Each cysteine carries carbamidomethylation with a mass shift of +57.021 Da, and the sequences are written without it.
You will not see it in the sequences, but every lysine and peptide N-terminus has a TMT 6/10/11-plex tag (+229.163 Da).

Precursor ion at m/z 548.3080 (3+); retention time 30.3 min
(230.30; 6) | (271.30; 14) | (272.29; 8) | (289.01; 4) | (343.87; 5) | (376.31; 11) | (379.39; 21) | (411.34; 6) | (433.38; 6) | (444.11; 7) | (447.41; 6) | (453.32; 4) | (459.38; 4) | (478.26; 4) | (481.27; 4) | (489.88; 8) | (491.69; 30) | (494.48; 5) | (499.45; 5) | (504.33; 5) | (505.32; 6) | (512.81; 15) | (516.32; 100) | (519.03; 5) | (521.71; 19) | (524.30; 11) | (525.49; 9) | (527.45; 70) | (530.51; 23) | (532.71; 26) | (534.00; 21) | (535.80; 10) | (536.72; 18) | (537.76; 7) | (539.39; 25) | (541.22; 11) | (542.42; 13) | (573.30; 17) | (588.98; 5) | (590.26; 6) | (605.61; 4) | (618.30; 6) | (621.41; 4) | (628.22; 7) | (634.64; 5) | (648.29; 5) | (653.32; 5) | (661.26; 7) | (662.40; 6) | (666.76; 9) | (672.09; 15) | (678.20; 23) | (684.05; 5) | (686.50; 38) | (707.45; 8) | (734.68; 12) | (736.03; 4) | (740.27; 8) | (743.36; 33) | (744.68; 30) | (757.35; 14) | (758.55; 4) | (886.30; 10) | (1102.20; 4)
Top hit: ATGGGLAESELRPR
Match confidence: confident
Modifications: only the fixed ones | Molecular formula: C66[13C]4H120N21[15N]O23 | Error: +1.2 ppm | Intensity explained: 37% | Backbone bonds with an ion: 7 of 13 | Organism: Homo sapiens | Termini: one end was not made by the enzyme | Order not shown by the fragments: L6-E10, L11-P13
Assignments: 271.30: y(4)++; 379.39: b(7)++ or y(6)++; 459.38: b(3); 478.26: b(9)-H2O++; 516.32: b(4); 524.30: y(4)-NH3; 535.80: y(9)++; 541.22: y(4); 542.42: precursor-H2O+++; 573.30: b(5); 621.41: y(12)++; 653.32: y(5)-NH3; 672.09: y(13)++; 686.50: b(12)++ or b(6); 734.68: b(13)++; 740.27: y(6)-NH3; 757.35: y(6) or b(7); 886.30: y(7) or b(8)

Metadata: The origin of the sample is Homo sapiens. Experimental condition: run type: fraction series; material: hiPSC-derived pancreatic endocrine cells and adult pancreatic islets (mixed in TMT pool); extract: basic pH reversed-phase peptide fraction. Protease used: trypsin. The peptide ions were fragmented by CID; the mass spectrometer was Orbitrap Fusion. Fragments were measured at unit resolution, so match them within 0.5 m/z.